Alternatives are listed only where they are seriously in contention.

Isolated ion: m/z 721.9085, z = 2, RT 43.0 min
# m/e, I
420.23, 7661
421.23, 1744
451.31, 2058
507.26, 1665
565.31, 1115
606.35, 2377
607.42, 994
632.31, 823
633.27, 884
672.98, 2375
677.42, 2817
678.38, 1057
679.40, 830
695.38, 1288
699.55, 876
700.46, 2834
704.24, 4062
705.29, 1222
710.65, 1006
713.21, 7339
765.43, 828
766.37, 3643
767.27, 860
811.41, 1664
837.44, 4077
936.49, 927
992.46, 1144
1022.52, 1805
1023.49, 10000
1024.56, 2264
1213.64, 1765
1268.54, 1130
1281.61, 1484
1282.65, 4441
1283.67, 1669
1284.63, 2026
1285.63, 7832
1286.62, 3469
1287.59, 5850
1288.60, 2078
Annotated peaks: 451.31 = y1 +K[TMTpro], 565.31 = y2 +N, 679.40 = y3 +N, 766.37 = y4 +S, 837.44 = y5 +A, 936.49 = y6 +V, 1023.49 = y7 +S, 420.23 = b1 +[TMTpro]-D, 507.26 = b2 +S, 606.35 = b3 +V, 677.42 = b4 +A, 992.46 = b7 +SNN, 713.21 = p-H2O²⁺, 421.23 = b1 13C, 607.42 = b3 13C, 678.38 = b4 13C, 767.27 = y4 13C, 1024.56 = y7 13C
Peptide call: [TMTpro]-DSVASNNK[TMTpro]
How sure: high
Modifications: a TMTpro tag on the N-terminus and a TMTpro tag on K8
Molecular formula: C48[13C]14H105N13[15N]4O21
Share of listed intensity explained: 51%
Backbone bonds with an ion: 7 of 7
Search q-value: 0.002
Order not fixed by the main ion series: none

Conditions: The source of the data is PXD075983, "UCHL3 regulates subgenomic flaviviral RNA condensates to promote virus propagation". Sample: Homo sapiens. Experimental condition: strain: HEK293; material: streptavidin pulldown of cell lysate; extract: biotinylated proteins (BASU proximity labelling, streptavidin enrichment); mixed conditions: ZIKV sfRNA-BoxB or control RNA motif, Zika virus or mock infection. The proteins were cleaved with trypsin. Fragmentation: CID; instrument: Q Exactive HF. Fragment masses are of low resolution, good to about 0.5 m/z.